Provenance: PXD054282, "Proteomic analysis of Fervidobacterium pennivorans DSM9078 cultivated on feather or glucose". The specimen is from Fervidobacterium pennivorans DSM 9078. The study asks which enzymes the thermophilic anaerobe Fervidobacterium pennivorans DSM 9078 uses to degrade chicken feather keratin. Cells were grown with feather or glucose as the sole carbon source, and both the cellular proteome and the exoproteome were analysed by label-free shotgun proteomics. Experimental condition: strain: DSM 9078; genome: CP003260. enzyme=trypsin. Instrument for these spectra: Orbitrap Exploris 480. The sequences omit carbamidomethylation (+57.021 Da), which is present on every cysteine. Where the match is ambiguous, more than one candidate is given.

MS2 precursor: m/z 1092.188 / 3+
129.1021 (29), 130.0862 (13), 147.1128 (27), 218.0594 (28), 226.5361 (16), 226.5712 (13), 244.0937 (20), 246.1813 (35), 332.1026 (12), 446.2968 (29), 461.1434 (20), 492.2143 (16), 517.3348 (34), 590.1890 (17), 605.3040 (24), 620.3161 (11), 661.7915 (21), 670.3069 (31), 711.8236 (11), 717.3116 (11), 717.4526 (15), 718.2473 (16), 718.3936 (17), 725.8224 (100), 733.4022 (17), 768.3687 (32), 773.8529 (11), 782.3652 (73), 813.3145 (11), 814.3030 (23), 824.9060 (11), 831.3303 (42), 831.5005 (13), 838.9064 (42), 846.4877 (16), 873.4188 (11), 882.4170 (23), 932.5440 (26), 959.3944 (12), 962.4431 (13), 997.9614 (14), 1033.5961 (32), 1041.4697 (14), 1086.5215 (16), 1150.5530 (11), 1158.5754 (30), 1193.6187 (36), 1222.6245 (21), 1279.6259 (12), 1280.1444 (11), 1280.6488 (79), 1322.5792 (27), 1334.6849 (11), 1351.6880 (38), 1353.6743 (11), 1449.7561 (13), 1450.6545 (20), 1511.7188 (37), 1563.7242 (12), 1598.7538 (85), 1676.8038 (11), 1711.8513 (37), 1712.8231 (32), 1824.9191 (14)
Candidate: GCNEEQLKPEHQIISCASCTTNSIASIVK
Est. probability: 0.99
Could also be: nothing close
Modified residues: only the fixed ones
Elemental formula: C134H224N40O49S3
Share of listed intensity explained: 80%
Bonds covered: 23 of 28
Source protein: Glyceraldehyde-3-phosphate dehydrogenase (Ferpe_0274, H9UA72)
Protein positions: 132-160
Organism: Fervidobacterium pennivorans
Peptide ends: one end was not made by the enzyme
Stretches of unproven order: G1-C2, P9-H11, S23-I24, S26-I27
Labelled peaks:
129.1021,y1-H2O
130.0862,y1-NH3
147.1128,y1
218.0594,b2
244.0937,internal NE
246.1813,y2
332.1026,b3
446.2968,y4
461.1434,b4
517.3348,y5
590.1890,b5
605.3040,internal PEHQI
661.7915,b11²⁺
717.3116,b12-NH3²⁺
717.4526,y7
718.2473,b6
718.3936,internal PEHQII
725.8224,b12²⁺
773.8529,b13-NH3²⁺
782.3652,b13²⁺
813.3145,b7-H2O
814.3030,b7-NH3
831.3303,b7
831.5005,y8
838.9064,b14²⁺
873.4188,b15-H2O²⁺
882.4170,b15²⁺
932.5440,y9
962.4431,b16²⁺
997.9614,b17²⁺
1033.5961,y10
1041.4697,b18²⁺
1086.5215,p-NH3³⁺
1158.5754,y21²⁺
1193.6187,y11
1222.6245,y22²⁺
1280.6488,y12
1322.5792,b11
1351.6880,y13
1511.7188,y14
1563.7242,b13
1598.7538,y15
1676.8038,b14
1711.8513,y16
1824.9191,y17